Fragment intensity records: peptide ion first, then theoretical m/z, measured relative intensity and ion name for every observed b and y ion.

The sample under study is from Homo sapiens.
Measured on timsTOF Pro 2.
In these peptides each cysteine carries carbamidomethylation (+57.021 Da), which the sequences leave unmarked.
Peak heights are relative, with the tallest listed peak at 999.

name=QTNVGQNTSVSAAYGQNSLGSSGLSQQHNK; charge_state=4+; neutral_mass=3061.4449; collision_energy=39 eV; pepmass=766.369
m/z	Height	assignment
500.246	999	b5
821.401	939	y16(2+)
398.215	856	y3
628.323	529	y12(2+)
1116.528	529	b11
1142.555	458	y11
998.501	339	y9

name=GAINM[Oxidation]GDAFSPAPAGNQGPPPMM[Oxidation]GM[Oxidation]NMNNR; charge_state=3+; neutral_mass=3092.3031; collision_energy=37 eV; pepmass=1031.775
m/z	Height	assignment
852.345	999	y7
803.833	899	y14(2+)
739.804	893	y13(2+)
980.414	880	b10
893.382	849	b9
889.365	830	y16(2+)
711.293	793	y12(2+)
534.245	762	y4
973.410	762	y18(2+)
1057.455	618	y20(2+)
1148.504	518	b12
648.288	512	y5
1100.971	325	y21(2+)
1227.474	281	y10
503.228	137	b5

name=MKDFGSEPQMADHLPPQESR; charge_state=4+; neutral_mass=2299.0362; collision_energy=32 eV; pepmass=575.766
m/z	Height	assignment
262.151	999	y2
357.182	904	y6(2+)
713.358	870	y6
817.883	820	y14(2+)
794.350	775	b14(2+)
391.194	751	y3
539.767	676	y9(2+)
666.292	671	b6
510.726	656	b9(2+)
753.362	641	y13(2+)
795.334	601	b7
375.170	591	b3
519.252	567	y4
1078.528	561	y9
826.442	532	y7
640.806	512	y11(2+)
616.305	497	y5
579.260	422	b5
891.403	333	b16(2+)
1020.445	244	b9
1151.486	70	b10

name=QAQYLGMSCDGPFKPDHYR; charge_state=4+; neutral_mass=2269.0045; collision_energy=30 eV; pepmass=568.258
m/z	Height	assignment
661.330	999	b6
558.783	569	y9(2+)
687.321	563	y5
491.225	552	b4
530.272	486	y8(2+)
890.401	458	y15(2+)
1116.558	375	y9
833.859	355	y14(2+)
604.309	333	b5
475.241	325	y3
962.484	311	y7
616.296	300	y10(2+)
739.828	286	y12(2+)
815.416	258	y6
792.353	255	b14(2+)
1059.537	252	y8
590.268	239	y4
696.312	236	y11(2+)
328.162	225	b3
879.403	178	b8
792.371	175	b7

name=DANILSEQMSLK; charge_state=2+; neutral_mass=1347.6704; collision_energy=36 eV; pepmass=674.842
m/z	Height	assignment
301.114	999	b3
822.403	371	y7
935.487	369	y8
614.314	367	b6
347.229	311	y3
606.328	304	y5
414.198	284	b4
1202.572	271	b11
1002.456	263	b9
1048.571	238	y9
478.269	211	y4
735.371	206	y6
871.416	179	b8
527.282	25	b5

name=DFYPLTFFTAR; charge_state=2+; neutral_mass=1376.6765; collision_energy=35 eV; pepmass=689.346
m/z	Height	assignment
742.388	999	y6
952.525	684	y8
426.166	629	b3
263.103	515	b2
1115.588	484	y9
855.472	437	y7
641.341	346	y5

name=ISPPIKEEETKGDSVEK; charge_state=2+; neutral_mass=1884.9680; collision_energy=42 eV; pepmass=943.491
m/z	Height	assignment
863.447	999	y8
762.399	979	y7
894.493	928	b8
1250.575	877	y11
1023.536	866	b9

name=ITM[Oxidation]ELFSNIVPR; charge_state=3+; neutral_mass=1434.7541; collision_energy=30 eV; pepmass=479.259
m/z	Height	assignment
272.172	999	y2
491.217	887	b4
685.399	851	y6
371.240	835	y3
598.367	659	y5
484.324	539	y4
1074.594	380	y9
751.370	256	b6
604.301	244	b5
832.468	116	y7

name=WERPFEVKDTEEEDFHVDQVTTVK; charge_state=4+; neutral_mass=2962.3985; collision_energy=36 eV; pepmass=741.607
m/z	Height	assignment
838.384	999	b13(2+)
587.317	890	y10(2+)
513.783	753	y9(2+)
888.918	730	y15(2+)
946.431	632	y16(2+)
889.499	519	y8
709.341	394	b11(2+)
969.431	379	b15(2+)
716.352	367	b5
675.404	363	y6
845.394	359	b6
1187.584	300	b9
790.430	297	y7
895.897	254	b14(2+)
944.462	242	b7
594.296	180	b9(2+)
644.820	39	b10(2+)